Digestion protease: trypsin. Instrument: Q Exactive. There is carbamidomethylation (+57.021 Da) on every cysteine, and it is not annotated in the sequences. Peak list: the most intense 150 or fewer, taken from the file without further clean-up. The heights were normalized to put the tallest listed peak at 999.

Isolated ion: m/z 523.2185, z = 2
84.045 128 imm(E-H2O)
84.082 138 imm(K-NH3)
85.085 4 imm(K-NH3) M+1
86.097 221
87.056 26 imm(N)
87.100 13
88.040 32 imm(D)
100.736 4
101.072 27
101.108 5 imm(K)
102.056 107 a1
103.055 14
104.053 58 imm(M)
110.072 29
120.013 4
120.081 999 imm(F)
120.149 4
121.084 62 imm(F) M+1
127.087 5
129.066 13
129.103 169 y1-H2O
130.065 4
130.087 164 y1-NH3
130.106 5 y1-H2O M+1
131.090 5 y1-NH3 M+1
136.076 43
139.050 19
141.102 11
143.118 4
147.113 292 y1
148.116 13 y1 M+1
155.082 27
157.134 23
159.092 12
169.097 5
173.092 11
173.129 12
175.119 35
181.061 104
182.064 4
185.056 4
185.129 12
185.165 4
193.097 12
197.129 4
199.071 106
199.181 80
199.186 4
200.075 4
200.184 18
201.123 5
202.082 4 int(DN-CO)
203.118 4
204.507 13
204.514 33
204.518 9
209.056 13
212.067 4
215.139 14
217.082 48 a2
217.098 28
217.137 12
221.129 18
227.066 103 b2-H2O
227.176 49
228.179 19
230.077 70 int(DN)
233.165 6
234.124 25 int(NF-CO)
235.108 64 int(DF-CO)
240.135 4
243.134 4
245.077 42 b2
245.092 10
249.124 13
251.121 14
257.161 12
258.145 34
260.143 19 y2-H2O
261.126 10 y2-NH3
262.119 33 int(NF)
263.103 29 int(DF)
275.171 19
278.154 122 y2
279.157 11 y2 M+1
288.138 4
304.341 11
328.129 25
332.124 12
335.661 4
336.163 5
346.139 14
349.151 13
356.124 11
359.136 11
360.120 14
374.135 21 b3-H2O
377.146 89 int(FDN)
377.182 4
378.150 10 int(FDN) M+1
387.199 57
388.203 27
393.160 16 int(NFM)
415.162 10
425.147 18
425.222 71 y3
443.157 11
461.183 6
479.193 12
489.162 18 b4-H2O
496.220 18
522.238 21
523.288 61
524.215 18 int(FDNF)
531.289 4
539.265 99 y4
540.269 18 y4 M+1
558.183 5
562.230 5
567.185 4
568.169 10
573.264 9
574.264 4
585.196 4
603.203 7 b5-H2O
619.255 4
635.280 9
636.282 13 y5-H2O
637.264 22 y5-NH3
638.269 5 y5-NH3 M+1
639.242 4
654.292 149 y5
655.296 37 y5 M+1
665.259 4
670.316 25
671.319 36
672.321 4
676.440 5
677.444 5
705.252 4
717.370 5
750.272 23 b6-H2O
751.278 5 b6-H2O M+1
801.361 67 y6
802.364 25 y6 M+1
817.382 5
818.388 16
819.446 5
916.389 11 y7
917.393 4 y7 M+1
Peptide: EDFDNFMK
Match probability: 99%
Competing matches: none in contention
Mods: none
Molecular formula: C46H64N10O16S
Theoretical neutral mass: 1044.4222 Da
Explained intensity: 66%
Bond coverage: 7 of 7
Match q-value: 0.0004
Order not shown by the fragments: none